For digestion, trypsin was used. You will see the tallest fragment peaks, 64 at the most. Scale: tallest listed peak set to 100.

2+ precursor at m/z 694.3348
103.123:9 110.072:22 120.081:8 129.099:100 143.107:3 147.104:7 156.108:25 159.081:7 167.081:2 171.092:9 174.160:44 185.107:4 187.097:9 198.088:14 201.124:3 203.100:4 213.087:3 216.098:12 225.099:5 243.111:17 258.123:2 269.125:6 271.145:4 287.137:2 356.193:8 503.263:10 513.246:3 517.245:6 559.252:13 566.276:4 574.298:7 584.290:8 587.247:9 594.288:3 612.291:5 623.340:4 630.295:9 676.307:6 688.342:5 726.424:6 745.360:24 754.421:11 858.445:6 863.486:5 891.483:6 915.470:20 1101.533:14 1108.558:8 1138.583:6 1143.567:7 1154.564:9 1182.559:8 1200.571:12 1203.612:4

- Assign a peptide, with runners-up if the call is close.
    GASAGEGLGNAFLSH: very high

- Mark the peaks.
  y2 = 243.111 | y3 = 356.193 | y4 = 503.263 | y5 = 574.298 | y6 = 688.342 | y7 = 745.360 | y8 = 858.445 | y9 = 915.470 | y11 = 1101.533 | b3 = 216.098 | b4 = 287.137 | y2-H2O = 225.099 | y12-H2O = 1154.564 | b3-H2O = 198.088 | b4-H2O = 269.125 | immonium H = 110.072 | immonium F = 120.081

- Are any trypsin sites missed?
  The peptide contains none.

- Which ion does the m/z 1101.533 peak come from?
  The peak at m/z 1101.533 is the ion y11, which here means the last 11 residues (GEGLGNAFLSH), charge 1+.

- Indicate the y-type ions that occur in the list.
  y2, y3, y4, y5, y6, y7, y8, y9 and y11.